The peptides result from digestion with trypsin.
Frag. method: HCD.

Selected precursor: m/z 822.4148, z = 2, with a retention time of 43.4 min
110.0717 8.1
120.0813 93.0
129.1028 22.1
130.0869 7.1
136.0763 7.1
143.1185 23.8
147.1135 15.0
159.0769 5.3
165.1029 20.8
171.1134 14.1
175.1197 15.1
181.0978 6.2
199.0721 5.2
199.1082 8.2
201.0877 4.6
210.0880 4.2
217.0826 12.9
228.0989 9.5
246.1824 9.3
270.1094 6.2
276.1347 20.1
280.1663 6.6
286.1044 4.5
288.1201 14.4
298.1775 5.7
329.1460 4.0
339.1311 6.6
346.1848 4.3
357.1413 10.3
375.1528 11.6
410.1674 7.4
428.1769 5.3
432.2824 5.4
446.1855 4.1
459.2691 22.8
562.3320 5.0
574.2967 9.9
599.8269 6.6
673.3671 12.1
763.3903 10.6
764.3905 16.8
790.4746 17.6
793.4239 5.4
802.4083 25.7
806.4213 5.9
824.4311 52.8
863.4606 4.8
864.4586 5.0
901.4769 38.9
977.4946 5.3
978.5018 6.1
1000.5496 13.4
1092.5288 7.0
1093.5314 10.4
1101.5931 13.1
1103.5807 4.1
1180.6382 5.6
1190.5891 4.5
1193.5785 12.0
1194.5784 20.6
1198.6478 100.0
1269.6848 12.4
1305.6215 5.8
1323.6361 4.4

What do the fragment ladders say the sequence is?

The precursor sits at m/z 822.4148 with charge 2+, so the neutral mass is 1642.815 Da.

y ladder, starting at 19.018 for water plus a proton, read from the C-terminus:
y1 175.1197: +156.1019 = R
y3 346.1848: +171.0651 = possibly G + N
y4 459.2691: +113.0843 = L/I
y5 574.2967: +115.0276 = D
y6 673.3671: +99.0704 = V
y7 802.4083: +129.0412 = E
y8 901.4769: +99.0686 = V
y9 1000.5496: +99.0727 = V
y10 1101.5931: +101.0435 = T
y11 1198.6478: +97.0547 = P
y12 1269.6848: +71.0370 = A
Beyond the last y ion, up to the whole peptide (MH+): 374.14 = an open gap

b ladder as read from the N-terminus, with a proton (1.007) as the base:
b2 159.0769: +158.0696 = possibly A + S, or G + T
b4 375.1528: +216.0759 = possibly C + L/I, or D + T, or E + S
b5 446.1855: +71.0327 = A

These steps get as far as (158.0696 Da)(216.0759 Da)APTVVEVDL(171.0651 Da)R, leaving the gaps open. Any L could be I.

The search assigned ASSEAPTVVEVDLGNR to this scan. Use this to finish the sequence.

AS accounts for the 158.0696 gap (calc. 158.069).
SE accounts for the 216.0759 gap (calc. 216.075).
GN accounts for the 171.0651 gap (calc. 171.064).
Whole peptide: calculated 1642.816 Da, measured 1642.815.

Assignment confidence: 0.99
Peak labels: 1198.6478 -> y11+ | 901.4769 -> y8+ | 802.4083 -> y7+ | 143.1185 -> internal LG-CO | 459.2691 -> y4+ | 175.1197 -> y1+ | 288.1201 -> internal SEA | 171.1134 -> internal LG | 1000.5496 -> y9+ | 1101.5931 -> y10+ | 217.0826 -> internal SE | 1269.6848 -> y12+ | 673.3671 -> y6+ | 375.1528 -> b4+ | 357.1413 -> b4-H2O+ | 574.2967 -> y5+ | 228.0989 -> b3-H2O+ | 199.1082 -> internal PT | 280.1663 -> internal PTV-H2O | 599.8269 -> y11++ | 181.0978 -> internal PT-H2O | 270.1094 -> internal SEA-H2O | 298.1775 -> internal PTV | 1180.6382 -> y11-H2O+ | 428.1769 -> b5-H2O+ | 159.0769 -> b2+ | 199.0721 -> internal SE-H2O | 201.0877 -> internal EA | 346.1848 -> y3+ | 446.1855 -> b5+